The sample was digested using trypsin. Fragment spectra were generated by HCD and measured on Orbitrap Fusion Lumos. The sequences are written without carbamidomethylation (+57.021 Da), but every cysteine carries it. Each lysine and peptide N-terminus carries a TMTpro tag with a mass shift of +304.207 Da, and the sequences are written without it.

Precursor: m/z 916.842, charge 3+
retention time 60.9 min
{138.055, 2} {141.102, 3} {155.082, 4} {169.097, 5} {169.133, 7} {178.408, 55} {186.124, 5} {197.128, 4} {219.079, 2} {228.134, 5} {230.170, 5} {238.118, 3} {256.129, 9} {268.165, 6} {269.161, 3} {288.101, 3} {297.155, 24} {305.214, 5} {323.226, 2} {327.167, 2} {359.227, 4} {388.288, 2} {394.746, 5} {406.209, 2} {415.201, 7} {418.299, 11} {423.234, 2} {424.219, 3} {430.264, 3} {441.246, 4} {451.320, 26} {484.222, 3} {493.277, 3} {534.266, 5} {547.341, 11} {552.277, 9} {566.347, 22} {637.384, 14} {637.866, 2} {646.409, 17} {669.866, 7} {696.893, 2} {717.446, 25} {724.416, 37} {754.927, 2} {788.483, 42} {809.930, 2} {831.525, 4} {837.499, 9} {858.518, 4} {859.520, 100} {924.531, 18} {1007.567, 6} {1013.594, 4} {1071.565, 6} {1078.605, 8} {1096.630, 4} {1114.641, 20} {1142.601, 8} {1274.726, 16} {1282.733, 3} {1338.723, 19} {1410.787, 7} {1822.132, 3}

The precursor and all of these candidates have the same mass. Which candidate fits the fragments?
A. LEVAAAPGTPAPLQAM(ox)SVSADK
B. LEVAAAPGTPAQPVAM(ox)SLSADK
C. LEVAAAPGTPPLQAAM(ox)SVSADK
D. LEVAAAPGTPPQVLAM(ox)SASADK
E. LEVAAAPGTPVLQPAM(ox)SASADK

B
The b and y ions that match come to 13 for A, 20 for B, 12 for C, 12 for D and 12 for E.

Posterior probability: 0.99
Peak assignments:
* 141.102 = int(AP-28)
* 155.082 = int(PG)
* 169.097 = int(AP)
* 169.133 = int(PV-28)
* 197.128 = int(PV)
* 219.079 = int(AM(ox))
* 238.118 = int(PGT-18)
* 256.129 = int(PGT)
* 268.165 = int(PVA)
* 297.155 = int(PAQ)
* 305.214 = intact tag
* 327.167 = int(APGT)
* 415.201 = int(PVAM(ox))
* 418.299 = b1
* 424.219 = int(PGTPA)
* 451.320 = y1
* 493.277 = int(PAQPV)
* 547.341 = b2
* 552.277 = int(PGTPAQ)
* 566.347 = y2
* 637.384 = y3
* 637.866 = y10-64^2
* 646.409 = b3
* 669.866 = y10^2
* 717.446 = b4
* 724.416 = y4
* 788.483 = b5
* 831.525 = a6
* 837.499 = y5
* 859.520 = b6
* 924.531 = y6
* 1007.567 = y7-64
* 1013.594 = b8
* 1071.565 = y7
* 1078.605 = y8-64
* 1096.630 = b9-18
* 1114.641 = b9
* 1142.601 = y8
* 1274.726 = y10-64
* 1282.733 = b11
* 1338.723 = y10
* 1410.787 = b12